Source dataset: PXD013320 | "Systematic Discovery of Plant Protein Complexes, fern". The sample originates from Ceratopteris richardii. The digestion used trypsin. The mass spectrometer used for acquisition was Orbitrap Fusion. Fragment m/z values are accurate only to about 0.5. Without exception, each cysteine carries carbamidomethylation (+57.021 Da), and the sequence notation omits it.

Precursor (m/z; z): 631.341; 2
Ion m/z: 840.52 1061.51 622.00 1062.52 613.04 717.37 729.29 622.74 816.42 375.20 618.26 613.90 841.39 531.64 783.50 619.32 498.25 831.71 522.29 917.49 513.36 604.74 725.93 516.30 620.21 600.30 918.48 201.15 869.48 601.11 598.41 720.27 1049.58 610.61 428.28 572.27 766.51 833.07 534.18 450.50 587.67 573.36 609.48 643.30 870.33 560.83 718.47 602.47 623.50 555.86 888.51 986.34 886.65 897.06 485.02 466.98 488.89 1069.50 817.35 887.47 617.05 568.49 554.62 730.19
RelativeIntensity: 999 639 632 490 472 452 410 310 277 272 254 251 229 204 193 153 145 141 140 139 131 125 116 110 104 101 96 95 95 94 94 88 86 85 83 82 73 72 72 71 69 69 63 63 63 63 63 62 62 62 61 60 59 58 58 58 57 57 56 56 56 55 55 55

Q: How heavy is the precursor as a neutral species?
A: Taking the proton mass 1.00728 off the m/z and then multiplying by 2 gives 1260.667 Da.

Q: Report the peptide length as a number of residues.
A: 12 residues in total.

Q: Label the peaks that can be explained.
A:
y3	375.20
y5	602.47
y6	717.37
y7	816.42
y8	917.49
y10	1061.51
b2	201.15
b9	887.47
y10-H2O++	522.29
b5-H2O	428.28
b7-NH3	643.30
b9-H2O	869.48
b11-H2O	1069.50
prec-H2O++	622.00
y6 13C	718.47
y7 13C	817.35
y8 13C	918.48
y10 13C	1062.52

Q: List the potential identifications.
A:
* TVGSTVDNISIR, probability 99%

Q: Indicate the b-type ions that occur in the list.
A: b2 and b9.

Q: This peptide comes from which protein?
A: Uncharacterized protein (KP509_22G010600, A0A8T2S5W7), residues 2 to 13.